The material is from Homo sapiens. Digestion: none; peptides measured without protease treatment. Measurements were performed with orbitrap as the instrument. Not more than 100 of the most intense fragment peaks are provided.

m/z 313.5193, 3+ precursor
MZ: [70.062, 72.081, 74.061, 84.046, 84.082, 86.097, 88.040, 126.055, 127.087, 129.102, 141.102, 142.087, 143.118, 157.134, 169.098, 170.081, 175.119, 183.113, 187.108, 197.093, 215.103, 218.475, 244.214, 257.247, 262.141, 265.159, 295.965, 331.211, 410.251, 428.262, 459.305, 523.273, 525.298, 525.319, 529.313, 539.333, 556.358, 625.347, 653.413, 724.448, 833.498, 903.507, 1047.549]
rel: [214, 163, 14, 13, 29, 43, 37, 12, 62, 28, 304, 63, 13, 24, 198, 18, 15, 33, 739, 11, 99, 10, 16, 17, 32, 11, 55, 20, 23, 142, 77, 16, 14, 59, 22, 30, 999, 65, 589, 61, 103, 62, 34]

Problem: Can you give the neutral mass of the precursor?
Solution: The neutral mass is 937.536 Da, from (m/z − 1.00728) × 3.

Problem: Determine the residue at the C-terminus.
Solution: Lysine (K).

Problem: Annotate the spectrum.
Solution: 74.061: y1(2+) | 459.305: y4 | 556.358: y5 | 653.413: y6 | 218.475: y6(3+) | 724.448: y7 | 215.103: b2 | 129.102: y1-H2O | 539.333: y5-NH3 | 197.093: b2-H2O | 88.040: a1 | 187.108: a2 | 141.102: int(AP-CO) | 169.098: int(AP) | 410.251: int(PGVR) | 72.081: imm. V | 84.082: imm. K-NH3

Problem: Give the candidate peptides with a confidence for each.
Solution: DVAPPGVRK
Confidence in the match: 0.99